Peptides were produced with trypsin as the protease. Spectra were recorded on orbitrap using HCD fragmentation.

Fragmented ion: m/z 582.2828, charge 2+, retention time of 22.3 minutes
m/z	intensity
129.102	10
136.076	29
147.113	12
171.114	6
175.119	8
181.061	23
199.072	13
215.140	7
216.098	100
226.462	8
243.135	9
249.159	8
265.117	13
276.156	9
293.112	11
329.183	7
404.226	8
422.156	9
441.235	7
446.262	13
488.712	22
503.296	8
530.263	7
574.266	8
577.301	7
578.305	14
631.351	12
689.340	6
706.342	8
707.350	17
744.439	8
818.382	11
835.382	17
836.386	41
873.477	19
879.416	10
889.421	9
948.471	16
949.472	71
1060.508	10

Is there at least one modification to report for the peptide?
No modification to report.

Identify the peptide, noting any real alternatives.
1. SQIEEMGIEK (near certain)

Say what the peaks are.
216.098 -> b2 | 835.382 -> y7 | 948.471 -> y8 | 446.262 -> y4 | 199.072 -> b2-NH3 | 147.113 -> y1 | 129.102 -> y1-H2O | 276.156 -> y2 | 706.342 -> y6 | 329.183 -> b3 | 577.301 -> y5

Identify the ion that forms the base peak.
mz=216.098; ion=b2; description=the first 2 residues (SQ), charge 1+

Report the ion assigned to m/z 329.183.
At m/z 329.183: b3, corresponding to the first 3 residues (SQI), charge 1+.